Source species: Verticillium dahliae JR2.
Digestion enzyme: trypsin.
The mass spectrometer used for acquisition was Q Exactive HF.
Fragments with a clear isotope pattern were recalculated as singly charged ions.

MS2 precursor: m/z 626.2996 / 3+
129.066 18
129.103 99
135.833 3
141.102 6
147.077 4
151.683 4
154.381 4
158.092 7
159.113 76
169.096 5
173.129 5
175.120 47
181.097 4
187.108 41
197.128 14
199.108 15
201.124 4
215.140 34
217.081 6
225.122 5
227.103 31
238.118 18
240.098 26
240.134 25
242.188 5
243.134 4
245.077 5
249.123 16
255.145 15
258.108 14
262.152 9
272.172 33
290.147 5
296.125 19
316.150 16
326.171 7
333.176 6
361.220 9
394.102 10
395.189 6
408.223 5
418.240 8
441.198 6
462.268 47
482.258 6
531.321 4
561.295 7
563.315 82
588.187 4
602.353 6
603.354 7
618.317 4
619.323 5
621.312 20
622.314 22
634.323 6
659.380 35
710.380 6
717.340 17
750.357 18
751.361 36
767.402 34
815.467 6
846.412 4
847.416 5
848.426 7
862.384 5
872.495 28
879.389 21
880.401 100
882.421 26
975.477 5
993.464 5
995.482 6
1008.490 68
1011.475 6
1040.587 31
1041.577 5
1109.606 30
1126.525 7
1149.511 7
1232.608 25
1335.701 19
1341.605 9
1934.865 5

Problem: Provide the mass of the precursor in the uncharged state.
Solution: Neutral mass: 1875.877 Da; formula: (m/z − 1.00728) × 3.

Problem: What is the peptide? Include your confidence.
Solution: EKPAPEVDEDGFTTVSR
Match confidence: very strong

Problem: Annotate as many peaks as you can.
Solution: 175.12 -> y1; 262.15 -> y2; 361.22 -> y3; 462.27 -> y4; 563.32 -> y5; 710.38 -> y6; 767.40 -> y7; 882.42 -> y8; 1011.48 -> y9; 995.48 -> b9; 158.09 -> y1-17; 993.46 -> y9-18; 717.34 -> y13-18(2+); 240.13 -> b2-18; 169.10 -> b3-18(2+); 408.22 -> b4-18; 634.32 -> b6-18; 848.43 -> b8-18; 1149.51 -> b11-18; 326.17 -> int. PEV; 441.20 -> int. PEVD

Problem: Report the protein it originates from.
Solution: Pre-rRNA-processing protein TSR2 (BJF96_g2912, A0A2J8D661), residues 189 to 205.

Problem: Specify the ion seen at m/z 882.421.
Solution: Peak m/z 882.421 -> y8: the last 8 residues (DGFTTVSR), charge 1+.

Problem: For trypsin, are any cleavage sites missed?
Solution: None present.